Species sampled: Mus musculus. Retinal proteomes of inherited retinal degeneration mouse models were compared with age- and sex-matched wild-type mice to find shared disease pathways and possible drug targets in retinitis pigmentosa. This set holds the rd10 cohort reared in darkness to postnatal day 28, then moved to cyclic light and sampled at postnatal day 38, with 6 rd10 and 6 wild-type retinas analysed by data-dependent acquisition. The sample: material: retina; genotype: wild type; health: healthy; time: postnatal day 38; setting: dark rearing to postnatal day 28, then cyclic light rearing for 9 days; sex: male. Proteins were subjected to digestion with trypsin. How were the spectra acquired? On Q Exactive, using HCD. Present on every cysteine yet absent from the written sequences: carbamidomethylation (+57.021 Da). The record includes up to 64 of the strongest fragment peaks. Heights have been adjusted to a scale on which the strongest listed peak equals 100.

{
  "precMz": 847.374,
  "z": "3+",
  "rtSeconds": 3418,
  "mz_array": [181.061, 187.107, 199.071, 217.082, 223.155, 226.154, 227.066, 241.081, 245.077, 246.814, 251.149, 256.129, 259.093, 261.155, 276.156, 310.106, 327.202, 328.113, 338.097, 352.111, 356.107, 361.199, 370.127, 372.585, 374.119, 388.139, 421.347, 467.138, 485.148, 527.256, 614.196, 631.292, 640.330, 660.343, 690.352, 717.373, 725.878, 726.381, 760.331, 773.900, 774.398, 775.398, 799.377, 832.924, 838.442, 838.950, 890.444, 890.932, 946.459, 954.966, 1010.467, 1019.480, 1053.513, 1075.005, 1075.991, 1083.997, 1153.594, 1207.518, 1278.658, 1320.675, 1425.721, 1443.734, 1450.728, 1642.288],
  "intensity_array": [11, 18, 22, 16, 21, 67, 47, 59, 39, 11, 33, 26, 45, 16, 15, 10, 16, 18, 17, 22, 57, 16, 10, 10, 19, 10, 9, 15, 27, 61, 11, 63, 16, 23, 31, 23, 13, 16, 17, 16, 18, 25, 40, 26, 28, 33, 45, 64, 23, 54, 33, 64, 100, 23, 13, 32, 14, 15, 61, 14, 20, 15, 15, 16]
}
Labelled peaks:
m/z 217.082: a2
m/z 226.154: internal-PK
m/z 227.066: b2-H2O
m/z 241.081: internal-EE-H2O
m/z 245.077: b2
m/z 259.093: internal-EE
m/z 276.156: y2
m/z 327.202: internal-TPK
m/z 356.107: b3-H2O
m/z 374.119: b3
m/z 485.148: b4-H2O
m/z 527.256: y9++
m/z 614.196: b5-H2O
m/z 631.292: y5
m/z 690.352: y12++
m/z 717.373: y13-NH3++
m/z 725.878: y13++
m/z 726.381: y13++ M+1
m/z 760.331: y6
m/z 775.398: y14++
m/z 832.924: y15++
m/z 890.444: y16++
m/z 946.459: y17-NH3++
m/z 954.966: y17++
m/z 1010.467: y18-H2O++
m/z 1019.480: y18++
m/z 1053.513: y9
m/z 1075.005: y19-H2O++
m/z 1083.997: y19++
m/z 1278.658: y11
m/z 1450.728: y13
Candidates:
1. EDEEEEDDVATPKPPVEPEEEK (confidence 0.99)
From protein: Cytoplasmic dynein 1 intermediate chain 2 (Dync1i2, O88487)